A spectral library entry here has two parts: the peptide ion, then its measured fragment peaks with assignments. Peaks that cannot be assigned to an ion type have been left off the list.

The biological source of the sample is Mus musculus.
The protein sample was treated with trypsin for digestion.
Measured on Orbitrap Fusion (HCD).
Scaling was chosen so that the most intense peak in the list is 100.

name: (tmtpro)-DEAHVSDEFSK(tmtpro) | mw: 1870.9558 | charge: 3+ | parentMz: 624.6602
| Ion m/z | Int. (%) | annotation |
| ---: | ---: | ---: |
| 102.055 | 14 | imm. E |
| 110.071 | 100 | imm. H |
| 120.081 | 13 | imm. F |
| 305.218 | 16 | intact tag |
| 379.195 | 51 | b4^2 |
| 420.242 | 26 | b1 |
| 428.728 | 15 | b5^2 |
| 451.322 | 17 | y1 |
| 538.353 | 30 | y2 |
| 549.287 | 36 | b2 |
| 620.323 | 94 | b3 |
| 757.382 | 23 | b4 |
| 1016.527 | 20 | y6 |
| 1017.535 | 24 | y6 13C |
END
Confidence: secure

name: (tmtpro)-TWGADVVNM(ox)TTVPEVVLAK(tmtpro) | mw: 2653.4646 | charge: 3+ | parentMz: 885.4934
| Ion m/z | Int. (%) | annotation |
| ---: | ---: | ---: |
| 305.215 | 17 | intact tag |
| 326.172 | 28 | internal VPE |
| 406.263 | 7 | b1 |
| 425.240 | 13 | internal VPEV |
| 451.322 | 100 | y1 |
| 522.360 | 40 | y2 |
| 592.343 | 8 | b2 |
| 635.444 | 40 | y3 |
| 720.405 | 7 | b4 |
| 734.512 | 24 | y4 |
| 833.584 | 8 | y5 |
| 835.430 | 44 | b5 |
| 934.498 | 56 | b6 |
| 1033.566 | 58 | b7 |
| 1059.677 | 71 | y7 |
| 1147.609 | 18 | b8 |
END
Confidence: secure

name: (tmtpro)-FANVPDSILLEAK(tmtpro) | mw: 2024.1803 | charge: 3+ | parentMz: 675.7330
| Ion m/z | Int. (%) | annotation |
| ---: | ---: | ---: |
| 120.081 | 11 | imm. F |
| 201.123 | 6 | internal SI |
| 213.087 | 15 | internal PD |
| 227.176 | 5 | internal IL |
| 282.109 | 31 | internal PDS-H2O |
| 300.119 | 18 | internal PDS |
| 305.216 | 13 | intact tag |
| 451.322 | 53 | y1 |
| 452.285 | 5 | b1 |
| 522.360 | 30 | y2 |
| 523.324 | 6 | b2 |
| 633.391 | 9 | y3-H2O |
| 637.365 | 42 | b3 |
| 651.405 | 37 | y3 |
| 708.439 | 12 | a4 |
| 736.434 | 100 | b4 |
| 764.485 | 14 | y4 |
| 877.573 | 12 | y5 |
| 948.512 | 8 | b6 |
| 1017.536 | 21 | b7-H2O |
| 1035.546 | 25 | b7 |
| 1148.640 | 6 | b8 |
END
Confidence: secure

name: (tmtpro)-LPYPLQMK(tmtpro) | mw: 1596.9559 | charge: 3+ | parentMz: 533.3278
| Ion m/z | Int. (%) | annotation |
| ---: | ---: | ---: |
| 101.071 | 5 | imm. Q |
| 104.053 | 1 | imm. M |
| 136.076 | 2 | imm. Y |
| 183.149 | 16 | internal PL-CO |
| 211.144 | 10 | internal PL |
| 233.129 | 2 | internal PY-CO |
| 242.150 | 2 | internal LQ |
| 261.123 | 1 | internal PY |
| 305.215 | 13 | intact tag |
| 339.203 | 8 | internal PLQ |
| 390.305 | 14 | a1 |
| 418.300 | 90 | b1 |
| 451.321 | 42 | y1 |
| 460.783 | 2 | y5^2 |
| 515.353 | 8 | b2 |
| 582.362 | 28 | y2 |
| 650.421 | 20 | a3 |
| 678.416 | 100 | b3 |
| 692.411 | 5 | y3-H2O |
| 693.394 | 15 | y3-NH3 |
| 710.420 | 18 | y3 |
| 823.506 | 4 | y4 |
| 860.557 | 3 | a5 |
| 888.554 | 6 | b5 |
| 920.556 | 2 | y5 |
END
Confidence: secure